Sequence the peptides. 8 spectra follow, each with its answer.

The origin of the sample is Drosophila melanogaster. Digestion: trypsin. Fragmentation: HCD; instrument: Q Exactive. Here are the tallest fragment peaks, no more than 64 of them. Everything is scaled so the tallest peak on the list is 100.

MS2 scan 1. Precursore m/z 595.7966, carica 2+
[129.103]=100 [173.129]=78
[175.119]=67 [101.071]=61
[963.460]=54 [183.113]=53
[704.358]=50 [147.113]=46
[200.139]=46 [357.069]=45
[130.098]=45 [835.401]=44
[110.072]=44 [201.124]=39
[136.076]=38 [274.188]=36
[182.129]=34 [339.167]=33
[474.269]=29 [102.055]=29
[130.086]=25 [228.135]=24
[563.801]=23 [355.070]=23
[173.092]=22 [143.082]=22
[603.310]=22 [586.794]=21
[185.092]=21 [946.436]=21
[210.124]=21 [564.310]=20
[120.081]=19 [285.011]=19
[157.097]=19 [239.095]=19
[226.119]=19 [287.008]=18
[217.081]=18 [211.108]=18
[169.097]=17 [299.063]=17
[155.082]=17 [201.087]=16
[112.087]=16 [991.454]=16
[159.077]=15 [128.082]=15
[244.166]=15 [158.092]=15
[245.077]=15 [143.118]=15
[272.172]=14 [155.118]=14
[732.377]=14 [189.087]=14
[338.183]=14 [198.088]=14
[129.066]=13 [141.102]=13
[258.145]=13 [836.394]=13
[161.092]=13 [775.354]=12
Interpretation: QVQMTEAEVR (confidence 99%)
Monoisotopic mass: 1189.5761 Da
Precursor mass error: +2.1 ppm
Matched intensity: 36%
Cleavages seen: 7 of 9
Source protein: Serine/threonine-protein phosphatase beta isoform (flw, P48462)
Species: Drosophila melanogaster
Stretches of unproven order: Q1-V2, A7-E8
Fragment assignments: 175.119: y1, 274.188: y2, 474.269: y4, 603.310: y5, 704.358: y6, 835.401: y7, 963.460: y8, 228.135: b2, 158.092: y1-NH3, 946.436: y8-NH3, 210.124: b2-H2O, 211.108: b2-NH3, 338.183: b3-H2O, 339.167: b3-NH3, 101.071: a1, 200.139: a2, 586.794: precursor-H2O 2+, 102.055: immonium E, 112.087: immonium R-NH3

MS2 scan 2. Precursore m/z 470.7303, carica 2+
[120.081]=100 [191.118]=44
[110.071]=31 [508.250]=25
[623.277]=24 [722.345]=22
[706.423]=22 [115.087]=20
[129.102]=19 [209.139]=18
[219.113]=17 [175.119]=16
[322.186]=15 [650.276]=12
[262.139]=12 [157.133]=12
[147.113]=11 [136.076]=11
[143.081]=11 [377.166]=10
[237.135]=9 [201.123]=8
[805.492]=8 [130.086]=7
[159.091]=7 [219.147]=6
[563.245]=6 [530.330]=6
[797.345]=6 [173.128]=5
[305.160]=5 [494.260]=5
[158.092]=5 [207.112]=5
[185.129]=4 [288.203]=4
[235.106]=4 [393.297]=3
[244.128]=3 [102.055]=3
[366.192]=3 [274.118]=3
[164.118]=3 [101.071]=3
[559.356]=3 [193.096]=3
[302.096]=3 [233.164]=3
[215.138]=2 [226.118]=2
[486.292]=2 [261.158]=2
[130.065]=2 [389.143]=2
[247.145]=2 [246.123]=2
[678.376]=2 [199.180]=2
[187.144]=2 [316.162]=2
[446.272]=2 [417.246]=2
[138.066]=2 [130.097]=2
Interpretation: AFVDGEFR (confidence 99%)
Monoisotopic mass: 939.4450 Da
Precursor mass error: +1.1 ppm
Matched intensity: 46%
Cleavages seen: 5 of 7
Source protein: Lysophospholipid acyltransferase 5 (nes, Q9VVX5)
Species: Drosophila melanogaster
Stretches of unproven order: A1-F2, G5-E6
Fragment assignments: 175.119: y1, 322.186: y2, 508.250: y4, 623.277: y5, 722.345: y6, 219.113: b2, 158.092: y1-NH3, 305.160: y2-NH3, 191.118: a2, 219.147: internal-FV-CO, 247.145: internal-FV, 302.096: internal-DGE, 102.055: immonium E, 120.081: immonium F

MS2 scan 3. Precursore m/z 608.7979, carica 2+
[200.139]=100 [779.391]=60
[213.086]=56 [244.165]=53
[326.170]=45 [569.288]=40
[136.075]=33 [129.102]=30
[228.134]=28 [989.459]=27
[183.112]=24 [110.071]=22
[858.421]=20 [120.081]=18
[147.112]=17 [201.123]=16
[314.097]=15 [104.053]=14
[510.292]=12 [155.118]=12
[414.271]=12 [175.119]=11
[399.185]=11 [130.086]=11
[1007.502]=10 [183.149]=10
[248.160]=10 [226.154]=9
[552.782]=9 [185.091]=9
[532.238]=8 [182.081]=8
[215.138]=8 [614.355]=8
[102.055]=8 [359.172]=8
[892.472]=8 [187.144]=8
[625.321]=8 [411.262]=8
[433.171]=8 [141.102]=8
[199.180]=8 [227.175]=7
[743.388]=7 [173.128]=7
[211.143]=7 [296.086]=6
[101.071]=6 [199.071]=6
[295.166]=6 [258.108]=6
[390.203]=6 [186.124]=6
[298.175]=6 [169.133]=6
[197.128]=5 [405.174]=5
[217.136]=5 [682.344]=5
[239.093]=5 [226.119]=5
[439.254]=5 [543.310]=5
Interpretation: NLMDEAEGLPK (confidence 99%)
Monoisotopic mass: 1215.5805 Da
Precursor mass error: +0.6 ppm
Matched intensity: 37%
Cleavages seen: 8 of 10
Stretches of unproven order: N1-L2, G8-L9
Fragment assignments: 147.112: y1, 244.165: y2, 414.271: y4, 543.310: y5, 614.355: y6, 743.388: y7, 858.421: y8, 989.459: y9, 228.134: b2, 359.172: b3, 129.102: y1-H2O, 130.086: y1-NH3, 226.154: y2-H2O, 200.139: a2, 258.108: internal-AEG, 102.055: immonium E, 104.053: immonium M

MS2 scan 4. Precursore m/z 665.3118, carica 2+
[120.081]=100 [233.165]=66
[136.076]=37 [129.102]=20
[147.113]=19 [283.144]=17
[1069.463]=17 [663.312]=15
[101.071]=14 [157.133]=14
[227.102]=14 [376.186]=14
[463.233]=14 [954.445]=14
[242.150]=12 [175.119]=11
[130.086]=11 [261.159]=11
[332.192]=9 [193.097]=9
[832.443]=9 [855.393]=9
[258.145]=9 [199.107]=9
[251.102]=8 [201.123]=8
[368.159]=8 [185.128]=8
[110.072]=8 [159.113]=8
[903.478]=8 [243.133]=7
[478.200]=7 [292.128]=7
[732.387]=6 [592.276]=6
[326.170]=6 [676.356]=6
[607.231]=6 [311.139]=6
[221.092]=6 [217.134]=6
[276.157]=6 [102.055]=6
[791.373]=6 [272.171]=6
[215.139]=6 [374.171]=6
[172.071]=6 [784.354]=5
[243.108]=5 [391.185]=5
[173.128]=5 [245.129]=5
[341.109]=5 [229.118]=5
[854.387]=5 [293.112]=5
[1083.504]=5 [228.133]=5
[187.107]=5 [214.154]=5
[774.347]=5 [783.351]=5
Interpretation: FIDYQAEMNAK (confidence 99%)
Monoisotopic mass: 1328.6071 Da
Precursor mass error: +1.5 ppm
Matched intensity: 55%
Cleavages seen: 8 of 10
Source protein: Senataxin, isoform B (Setx, B7Z0D7)
Species: Drosophila melanogaster
Stretches of unproven order: F1-I2, N9-A10
Fragment assignments: 147.113: y1, 332.192: y3, 463.233: y4, 592.276: y5, 663.312: y6, 791.373: y7, 1069.463: y9, 261.159: b2, 376.186: b3, 129.102: y1-H2O, 130.086: y1-NH3, 201.123: y2-NH3, 774.347: y7-NH3, 233.165: a2, 229.118: internal-ID, 292.128: internal-YQ, 101.071: immonium Q, 102.055: immonium E, 120.081: immonium F, 136.076: immonium Y

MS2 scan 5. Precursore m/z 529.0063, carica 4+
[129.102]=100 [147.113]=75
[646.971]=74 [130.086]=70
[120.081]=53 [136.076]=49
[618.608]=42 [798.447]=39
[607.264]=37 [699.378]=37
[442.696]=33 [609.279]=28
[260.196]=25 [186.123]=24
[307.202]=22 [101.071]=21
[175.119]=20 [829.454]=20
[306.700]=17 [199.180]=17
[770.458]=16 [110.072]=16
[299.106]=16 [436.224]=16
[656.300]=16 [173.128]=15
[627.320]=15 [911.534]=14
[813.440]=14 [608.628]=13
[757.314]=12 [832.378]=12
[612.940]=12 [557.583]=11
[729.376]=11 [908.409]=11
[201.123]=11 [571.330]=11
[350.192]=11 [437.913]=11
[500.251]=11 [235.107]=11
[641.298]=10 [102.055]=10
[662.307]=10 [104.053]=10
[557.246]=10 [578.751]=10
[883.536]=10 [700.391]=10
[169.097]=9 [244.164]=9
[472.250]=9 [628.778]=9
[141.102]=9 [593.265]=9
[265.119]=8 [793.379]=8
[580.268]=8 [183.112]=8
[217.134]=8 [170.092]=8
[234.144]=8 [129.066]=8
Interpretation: DREDRPDTGGGGAGGDRPSIK (confidence 90%)
Monoisotopic mass: 2111.9944 Da
Precursor mass error: +0.8 ppm
Matched intensity: 38%
Cleavages seen: 9 of 20
Source protein: Fl(2)d-associated complex component (Flacc, Q9VWN4)
Species: Drosophila melanogaster
Stretches of unproven order: R2-D7, T8-G11, G14-D16, P18-S19
Fragment assignments: 147.113: y1, 260.196: y2, 829.454: y8, 500.251: y20 4+, 442.696: b7 2+, 578.751: b11 2+, 607.264: b12 2+, 757.314: b16 2+, 557.246: b17 3+, 618.608: b19 3+, 656.300: b20 3+, 129.102: y1-H2O, 130.086: y1-NH3, 102.055: immonium E, 557.583: b17 3+ iso1

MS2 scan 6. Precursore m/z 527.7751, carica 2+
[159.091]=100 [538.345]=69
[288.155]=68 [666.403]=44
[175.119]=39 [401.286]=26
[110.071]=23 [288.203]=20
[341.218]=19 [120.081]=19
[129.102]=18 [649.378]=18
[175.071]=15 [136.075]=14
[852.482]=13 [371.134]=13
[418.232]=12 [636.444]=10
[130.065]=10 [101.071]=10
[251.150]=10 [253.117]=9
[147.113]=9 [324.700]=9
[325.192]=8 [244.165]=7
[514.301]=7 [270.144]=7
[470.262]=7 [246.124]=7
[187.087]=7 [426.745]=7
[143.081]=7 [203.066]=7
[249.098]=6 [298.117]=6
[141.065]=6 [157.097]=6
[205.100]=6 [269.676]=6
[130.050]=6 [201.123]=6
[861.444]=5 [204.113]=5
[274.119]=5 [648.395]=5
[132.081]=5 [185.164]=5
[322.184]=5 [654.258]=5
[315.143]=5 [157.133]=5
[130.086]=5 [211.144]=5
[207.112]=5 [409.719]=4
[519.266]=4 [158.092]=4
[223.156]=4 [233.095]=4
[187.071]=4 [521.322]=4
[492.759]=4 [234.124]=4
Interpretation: DSWQHLLR (confidence 99%)
Monoisotopic mass: 1053.5356 Da
Precursor mass error: +0.1 ppm
Matched intensity: 59%
Cleavages seen: 7 of 7
Source protein: SD10041p (IKKepsilon, Q86PE7)
Species: Drosophila melanogaster
Stretches of unproven order: none
Fragment assignments: 175.119: y1, 288.203: y2, 401.286: y3, 538.345: y4, 269.676: y4 2+, 666.403: y5, 852.482: y6, 426.745: y6 2+, 470.262: y7 2+, 203.066: b2, 654.258: b5, 158.092: y1-NH3, 521.322: y4-NH3, 649.378: y5-NH3, 325.192: y5-NH3 2+, 418.232: y6-NH3 2+, 371.134: b3-H2O, 175.071: a2, 519.266: precursor-NH3 2+, 223.156: internal-HL-CO, 246.124: internal-SW-CO, 251.150: internal-HL, 274.119: internal-SW, 315.143: internal-WQ, 101.071: immonium Q, 110.071: immonium H, 159.091: immonium W

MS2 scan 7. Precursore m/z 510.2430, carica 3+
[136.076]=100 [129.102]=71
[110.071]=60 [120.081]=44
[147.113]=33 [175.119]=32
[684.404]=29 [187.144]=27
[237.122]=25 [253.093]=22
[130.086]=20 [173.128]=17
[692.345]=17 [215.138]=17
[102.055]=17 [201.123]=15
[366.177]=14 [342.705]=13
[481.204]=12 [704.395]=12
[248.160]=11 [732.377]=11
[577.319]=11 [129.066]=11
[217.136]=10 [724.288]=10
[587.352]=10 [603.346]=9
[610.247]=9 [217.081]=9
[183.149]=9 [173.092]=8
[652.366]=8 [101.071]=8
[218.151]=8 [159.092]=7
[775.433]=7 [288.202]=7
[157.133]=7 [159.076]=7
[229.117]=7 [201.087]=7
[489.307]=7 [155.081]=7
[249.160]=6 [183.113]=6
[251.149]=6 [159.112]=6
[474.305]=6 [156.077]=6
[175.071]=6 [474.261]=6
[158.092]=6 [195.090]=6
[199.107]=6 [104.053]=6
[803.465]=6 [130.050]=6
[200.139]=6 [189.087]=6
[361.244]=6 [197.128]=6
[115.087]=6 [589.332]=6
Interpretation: DHIDENLDSELTK (confidence 99%)
Monoisotopic mass: 1527.7053 Da
Precursor mass error: +1.2 ppm
Matched intensity: 34%
Cleavages seen: 10 of 12
Source protein: IP09819p (Dmel\CG15602, Q4QQ70)
Species: Drosophila melanogaster
Stretches of unproven order: D1-H2, S9-E10
Fragment assignments: 147.113: y1, 248.160: y2, 361.244: y3, 577.319: y5, 692.345: y6, 253.093: b2, 366.177: b3, 481.204: b4, 610.247: b5, 724.288: b6, 129.102: y1-H2O, 130.086: y1-NH3, 102.055: immonium E, 110.071: immonium H

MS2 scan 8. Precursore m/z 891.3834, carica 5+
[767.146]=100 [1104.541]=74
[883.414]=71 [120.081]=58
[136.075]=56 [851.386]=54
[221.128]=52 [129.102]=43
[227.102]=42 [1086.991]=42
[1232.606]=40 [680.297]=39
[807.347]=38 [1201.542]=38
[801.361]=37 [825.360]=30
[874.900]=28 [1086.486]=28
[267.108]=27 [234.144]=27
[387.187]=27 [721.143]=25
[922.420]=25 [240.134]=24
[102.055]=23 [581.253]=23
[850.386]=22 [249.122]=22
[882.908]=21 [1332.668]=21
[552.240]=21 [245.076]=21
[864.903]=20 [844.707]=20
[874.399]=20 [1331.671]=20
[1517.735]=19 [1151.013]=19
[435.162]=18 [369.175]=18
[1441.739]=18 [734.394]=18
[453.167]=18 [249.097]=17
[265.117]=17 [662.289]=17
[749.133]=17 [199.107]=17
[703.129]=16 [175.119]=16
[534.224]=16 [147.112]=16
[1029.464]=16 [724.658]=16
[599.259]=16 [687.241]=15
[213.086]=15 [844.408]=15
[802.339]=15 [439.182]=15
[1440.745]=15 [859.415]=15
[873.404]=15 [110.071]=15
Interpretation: EKEPDPEPESEEDEYTFTENDVDTHQATTSSATHDKESK (confidence 90%)
Monoisotopic mass: 4451.8797 Da
Precursor mass error: +0.2 ppm
Matched intensity: 42%
Cleavages seen: 13 of 38
Source protein: Polycomb group protein Pc (Pc, P26017)
Species: Drosophila melanogaster
Stretches of unproven order: E1-E3, P4-D5, P6-E7, E9-T16, D21-D23, T24-A32, T33-E37
Fragment assignments: 147.112: y1, 234.144: y2, 844.408: y7, 864.903: y16 2+, 1029.464: y19 2+, 1086.486: y20 2+, 724.658: y20 3+, 1151.013: y21 2+, 1201.542: y22 2+, 801.361: y22 3+, 850.386: y23 3+, 387.187: b3, 599.259: b5, 825.360: b7, 922.420: b8, 129.102: y1-H2O, 240.134: b2-H2O, 369.175: b3-H2O, 581.253: b5-H2O, 807.347: b7-H2O, 102.055: a1, 439.182: internal-EPDP, 687.241: internal-PESEED, 110.071: immonium H, 120.081: immonium F, 136.075: immonium Y, 1086.991: y20 2+ iso1